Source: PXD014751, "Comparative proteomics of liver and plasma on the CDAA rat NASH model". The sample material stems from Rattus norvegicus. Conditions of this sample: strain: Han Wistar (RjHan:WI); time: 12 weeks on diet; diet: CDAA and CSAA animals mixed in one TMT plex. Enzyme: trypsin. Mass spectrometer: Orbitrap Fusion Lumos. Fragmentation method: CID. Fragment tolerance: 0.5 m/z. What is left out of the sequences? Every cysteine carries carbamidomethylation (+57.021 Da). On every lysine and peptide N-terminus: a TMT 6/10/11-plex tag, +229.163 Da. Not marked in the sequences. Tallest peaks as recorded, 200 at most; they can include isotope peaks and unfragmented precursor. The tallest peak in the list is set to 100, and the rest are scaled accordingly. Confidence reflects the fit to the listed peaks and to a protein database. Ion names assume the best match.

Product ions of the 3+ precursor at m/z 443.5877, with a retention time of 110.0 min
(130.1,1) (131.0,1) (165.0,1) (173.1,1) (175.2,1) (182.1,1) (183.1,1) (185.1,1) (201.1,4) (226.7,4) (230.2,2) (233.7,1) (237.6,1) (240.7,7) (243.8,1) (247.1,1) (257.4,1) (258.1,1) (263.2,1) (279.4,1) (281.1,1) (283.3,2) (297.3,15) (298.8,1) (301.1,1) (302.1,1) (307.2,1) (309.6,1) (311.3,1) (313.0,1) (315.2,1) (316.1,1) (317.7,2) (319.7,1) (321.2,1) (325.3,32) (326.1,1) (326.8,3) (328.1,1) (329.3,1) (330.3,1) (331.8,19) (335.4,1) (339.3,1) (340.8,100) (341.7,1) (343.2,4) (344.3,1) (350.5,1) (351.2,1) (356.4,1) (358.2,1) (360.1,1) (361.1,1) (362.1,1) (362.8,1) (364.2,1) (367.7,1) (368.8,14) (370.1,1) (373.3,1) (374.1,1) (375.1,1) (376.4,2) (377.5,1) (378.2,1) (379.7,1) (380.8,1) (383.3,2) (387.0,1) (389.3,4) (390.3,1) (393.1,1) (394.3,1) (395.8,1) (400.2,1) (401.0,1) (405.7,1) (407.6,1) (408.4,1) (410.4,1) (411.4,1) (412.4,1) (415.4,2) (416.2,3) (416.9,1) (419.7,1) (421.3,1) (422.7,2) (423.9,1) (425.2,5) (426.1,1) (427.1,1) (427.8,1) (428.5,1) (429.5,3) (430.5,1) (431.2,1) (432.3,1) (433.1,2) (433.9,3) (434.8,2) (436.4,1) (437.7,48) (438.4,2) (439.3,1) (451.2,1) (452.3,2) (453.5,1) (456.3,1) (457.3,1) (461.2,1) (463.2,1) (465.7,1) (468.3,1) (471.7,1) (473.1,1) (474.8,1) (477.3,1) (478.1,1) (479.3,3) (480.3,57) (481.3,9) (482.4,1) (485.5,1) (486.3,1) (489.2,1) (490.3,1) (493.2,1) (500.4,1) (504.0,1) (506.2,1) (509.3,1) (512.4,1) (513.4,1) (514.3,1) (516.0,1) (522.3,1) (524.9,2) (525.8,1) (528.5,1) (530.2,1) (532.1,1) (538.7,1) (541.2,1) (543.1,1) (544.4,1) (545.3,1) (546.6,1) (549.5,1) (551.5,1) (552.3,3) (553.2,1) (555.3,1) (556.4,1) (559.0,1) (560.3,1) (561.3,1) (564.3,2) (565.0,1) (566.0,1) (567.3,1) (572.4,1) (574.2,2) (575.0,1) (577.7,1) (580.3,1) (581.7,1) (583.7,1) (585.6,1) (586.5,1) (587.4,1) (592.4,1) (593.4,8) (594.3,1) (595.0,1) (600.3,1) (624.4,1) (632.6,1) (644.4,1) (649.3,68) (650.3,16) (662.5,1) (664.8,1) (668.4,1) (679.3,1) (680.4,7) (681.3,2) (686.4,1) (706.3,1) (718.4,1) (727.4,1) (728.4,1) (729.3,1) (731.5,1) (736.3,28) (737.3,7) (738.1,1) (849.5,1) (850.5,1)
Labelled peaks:
ion	m/z
b4^2	340.8
y5	649.3
b2	480.3
prec-H2O^3	437.7
y5^2	325.3
y6	736.3
b4-H2O^2	331.8
y5 isotope	650.3
b3^2	297.3
y6^2	368.8
b2 isotope	481.3
b3	593.4
b4	680.4
b2^2	240.7
y6 isotope	737.3
y7^2	425.2
b1	343.2
b5^2	389.3
y4	552.3
y7-H2O^2	416.2
b4 isotope	681.3
b3 isotope	594.3
y4 isotope	553.2
Best candidate: LHISPDRVY
Probability: 99%
Other possibilities: -
Elemental formula: C58[13C]4H98N15[15N]O16; Monoisotopic mass: 1327.7451 Da; Neutral mass: 1327.741 Da; Specificity: one end was not made by the enzyme; Order taken from the database: D6-Y9